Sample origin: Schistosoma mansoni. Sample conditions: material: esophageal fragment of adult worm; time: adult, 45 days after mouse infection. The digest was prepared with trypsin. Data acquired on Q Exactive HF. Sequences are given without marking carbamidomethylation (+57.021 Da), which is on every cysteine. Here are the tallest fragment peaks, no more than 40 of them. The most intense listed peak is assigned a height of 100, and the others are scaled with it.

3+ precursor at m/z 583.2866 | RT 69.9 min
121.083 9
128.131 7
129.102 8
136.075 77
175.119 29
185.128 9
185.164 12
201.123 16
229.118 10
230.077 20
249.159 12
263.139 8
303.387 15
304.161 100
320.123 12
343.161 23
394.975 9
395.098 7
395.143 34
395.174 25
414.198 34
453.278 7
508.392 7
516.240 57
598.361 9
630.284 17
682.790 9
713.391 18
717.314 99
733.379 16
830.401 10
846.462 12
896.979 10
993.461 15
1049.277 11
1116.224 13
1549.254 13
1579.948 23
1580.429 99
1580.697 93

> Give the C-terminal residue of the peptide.
R (arginine).

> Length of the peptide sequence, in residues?
The peptide is 15 residues long.

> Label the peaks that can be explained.
y(1) = 175.119 | y(2) = 304.161 | y(4) = 516.240 | y(5) = 630.284 | y(6) = 717.314 | y(7) = 830.401 | y(8) = 993.461 | b(2) = 230.077 | b(3) = 343.161 | b(4) = 414.198 | internal LA = 185.128 | internal LS = 201.123 | internal DL = 229.118 | Y immonium = 136.075

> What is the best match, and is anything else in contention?
NDLALVEYLSNPDER - high, 99%

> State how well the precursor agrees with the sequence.
Theoretical m/z = 583.2881, thus error = -2.6 ppm.

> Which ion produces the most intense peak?
m/z 304.161, ion y(2), the last 2 residues (ER), charge 1+.

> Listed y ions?
y1, y2, y4, y5, y6, y7 and y8.

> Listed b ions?
b2, b3 and b4.